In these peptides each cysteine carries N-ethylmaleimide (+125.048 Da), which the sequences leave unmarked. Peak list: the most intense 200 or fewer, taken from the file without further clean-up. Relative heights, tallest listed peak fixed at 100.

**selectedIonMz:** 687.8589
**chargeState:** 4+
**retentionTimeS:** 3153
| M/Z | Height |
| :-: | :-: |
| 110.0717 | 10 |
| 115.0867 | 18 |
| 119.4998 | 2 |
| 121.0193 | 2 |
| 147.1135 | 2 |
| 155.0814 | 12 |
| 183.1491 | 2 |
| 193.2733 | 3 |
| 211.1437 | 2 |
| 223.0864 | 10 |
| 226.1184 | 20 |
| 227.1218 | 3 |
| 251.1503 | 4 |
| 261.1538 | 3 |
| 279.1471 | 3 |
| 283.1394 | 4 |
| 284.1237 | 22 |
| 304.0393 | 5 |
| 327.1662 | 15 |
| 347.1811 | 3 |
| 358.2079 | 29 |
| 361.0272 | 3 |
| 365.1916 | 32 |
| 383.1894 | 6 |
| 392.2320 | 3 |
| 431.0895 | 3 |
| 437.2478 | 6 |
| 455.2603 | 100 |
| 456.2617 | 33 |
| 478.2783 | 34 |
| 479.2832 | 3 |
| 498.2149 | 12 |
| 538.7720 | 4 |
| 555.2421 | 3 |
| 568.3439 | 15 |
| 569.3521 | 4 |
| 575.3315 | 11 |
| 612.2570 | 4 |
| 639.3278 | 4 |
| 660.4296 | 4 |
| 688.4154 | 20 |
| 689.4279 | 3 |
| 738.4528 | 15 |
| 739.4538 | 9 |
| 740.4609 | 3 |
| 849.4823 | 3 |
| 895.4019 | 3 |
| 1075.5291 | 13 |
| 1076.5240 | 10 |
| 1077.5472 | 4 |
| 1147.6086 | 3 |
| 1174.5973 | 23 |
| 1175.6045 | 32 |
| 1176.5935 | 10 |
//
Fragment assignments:
- y1, 147.11
- y3, 261.15
- y4, 358.21
- y5, 455.26
- y6, 568.34
- y8, 738.45
- b5, 639.33
- b9, 1075.53
- b10, 1174.60
- y9-NH3, 849.48
- y13-NH3, 1175.60
- internal PG, 155.08
- internal IP-CO, 183.15
- internal IP, 211.14
- internal PQ, 226.12
- internal LH, 251.15
- internal GPQ, 283.14
- internal PGE, 284.12
- internal EVPG, 383.19
- internal PGEVD, 498.21
- internal PGEVDG, 555.24
- imm H, 110.07
- internal PQ 13C, 227.12
- y5 13C, 456.26
- y6 13C, 569.35
- y8 13C, 739.45
- y8 13C2, 740.46
- b9 13C, 1076.52
Match: TTLHWHGLEVPGEVDGGPQGIIPPGGK
Estimated probability: 90%
Elemental formula: C124H190N34O37
Monoisotopic mass: 2747.4031 Da
Matched intensity: 65%
Bonds covered: 9 of 26
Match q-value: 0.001
Species: Escherichia coli
Observed mass: 2747.406 Da

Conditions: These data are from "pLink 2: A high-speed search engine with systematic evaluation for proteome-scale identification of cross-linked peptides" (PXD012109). Sample source (organism): Escherichia coli. Recorded for this sample: material: periplasmic proteins; medium: M9 medium; mixed: unlabeled and 15N-labeled cells; fraction: 7. Proteins were proteolysed with trypsin. The peptide ions were fragmented by HCD; the mass spectrometer was Q Exactive.